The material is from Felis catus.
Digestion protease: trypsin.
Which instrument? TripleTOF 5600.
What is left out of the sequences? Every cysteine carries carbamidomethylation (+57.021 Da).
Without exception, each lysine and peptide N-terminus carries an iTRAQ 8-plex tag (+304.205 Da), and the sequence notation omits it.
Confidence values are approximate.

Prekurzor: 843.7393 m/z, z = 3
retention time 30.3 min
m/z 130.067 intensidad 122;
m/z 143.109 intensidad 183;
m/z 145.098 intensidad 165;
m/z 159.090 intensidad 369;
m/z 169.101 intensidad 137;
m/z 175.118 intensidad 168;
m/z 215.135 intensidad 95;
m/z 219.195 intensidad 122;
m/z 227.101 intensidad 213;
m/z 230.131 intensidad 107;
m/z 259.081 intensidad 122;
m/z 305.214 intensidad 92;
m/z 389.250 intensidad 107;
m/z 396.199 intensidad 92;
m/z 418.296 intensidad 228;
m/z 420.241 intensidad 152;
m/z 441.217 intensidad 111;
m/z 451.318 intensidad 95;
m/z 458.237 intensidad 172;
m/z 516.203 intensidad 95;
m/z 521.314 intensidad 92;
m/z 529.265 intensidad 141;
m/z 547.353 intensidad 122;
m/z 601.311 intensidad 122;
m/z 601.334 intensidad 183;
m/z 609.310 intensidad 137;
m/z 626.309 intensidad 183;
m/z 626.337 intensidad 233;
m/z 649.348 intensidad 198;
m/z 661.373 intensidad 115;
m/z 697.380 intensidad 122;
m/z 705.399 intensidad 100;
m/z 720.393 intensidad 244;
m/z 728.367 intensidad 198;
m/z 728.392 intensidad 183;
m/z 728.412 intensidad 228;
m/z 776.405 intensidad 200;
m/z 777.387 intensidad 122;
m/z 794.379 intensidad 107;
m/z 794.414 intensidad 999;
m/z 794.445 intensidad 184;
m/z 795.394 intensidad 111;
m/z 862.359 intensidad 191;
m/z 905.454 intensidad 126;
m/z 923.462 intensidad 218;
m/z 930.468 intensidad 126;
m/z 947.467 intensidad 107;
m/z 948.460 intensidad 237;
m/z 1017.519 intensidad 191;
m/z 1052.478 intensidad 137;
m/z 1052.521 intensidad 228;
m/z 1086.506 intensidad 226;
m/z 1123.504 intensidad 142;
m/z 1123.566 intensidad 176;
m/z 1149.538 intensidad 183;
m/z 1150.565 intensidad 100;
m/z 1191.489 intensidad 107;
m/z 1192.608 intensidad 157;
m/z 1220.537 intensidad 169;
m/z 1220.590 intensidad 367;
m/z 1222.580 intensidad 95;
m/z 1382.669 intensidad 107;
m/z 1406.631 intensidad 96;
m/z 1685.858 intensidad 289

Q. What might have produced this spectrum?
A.
#1 LEGGDGDSGGAWAEEPAPAGPER (prob. 99%)

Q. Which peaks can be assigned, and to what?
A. y1 = 175.118 | y4 = 458.237 | y5 = 529.265 | y6 = 626.337 | y8 = 794.414 | y9 = 923.462 | y10 = 1052.521 | b1 = 418.296 | b4 = 661.373 | b5 = 776.405 | b7 = 948.460 | b10 = 1149.538 | b11 = 1220.590 | b12 = 1406.631 | y4-NH3 = 441.217 | y6-NH3 = 609.310 | y8-NH3 = 777.387 | y9-H2O = 905.454 | int. EP = 227.101 | Imm-W = 159.090 | whole tag = 305.214

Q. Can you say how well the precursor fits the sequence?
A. +9.4 ppm, based on a calculated m/z of 843.7314.

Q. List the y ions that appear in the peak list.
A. y1, y4, y5, y6, y8, y9 and y10.

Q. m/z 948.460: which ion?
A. m/z 948.460 is assigned as b7, that is, the first 7 residues (LEGGDGD), charge 1+.